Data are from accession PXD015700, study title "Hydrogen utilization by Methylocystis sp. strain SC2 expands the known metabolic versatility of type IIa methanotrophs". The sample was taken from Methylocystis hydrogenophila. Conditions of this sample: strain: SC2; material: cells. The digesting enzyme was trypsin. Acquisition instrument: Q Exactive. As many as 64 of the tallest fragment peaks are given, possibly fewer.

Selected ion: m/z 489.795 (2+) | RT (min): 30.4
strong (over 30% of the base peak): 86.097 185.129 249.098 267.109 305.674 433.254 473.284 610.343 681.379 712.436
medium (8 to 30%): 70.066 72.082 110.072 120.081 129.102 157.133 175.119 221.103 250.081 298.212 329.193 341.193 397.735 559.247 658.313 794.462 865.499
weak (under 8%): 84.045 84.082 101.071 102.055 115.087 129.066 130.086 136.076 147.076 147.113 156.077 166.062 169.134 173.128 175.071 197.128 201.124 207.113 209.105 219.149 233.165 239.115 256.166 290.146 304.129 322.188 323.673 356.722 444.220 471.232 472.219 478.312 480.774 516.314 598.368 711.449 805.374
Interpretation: IAIAHGQLR
Confidence: 99%
Modified residues: none
Formula: C43H75N15O11
Observed mass: 977.575 Da
Peak labels:
- 84.045: imm. Q-NH3
- 86.097: imm. L/I
- 101.071: imm. Q
- 110.072: imm. H
- 157.133: a2
- 175.119: y1
- 185.129: b2
- 209.105: AH internal
- 256.166: AIA internal
- 298.212: b3
- 305.674: y5 2+
- 322.188: IAH internal
- 341.193: y6 2+
- 397.735: y7 2+
- 433.254: y8 2+
- 473.284: y4
- 610.343: y5
- 681.379: y6
- 794.462: y7
- 865.499: y8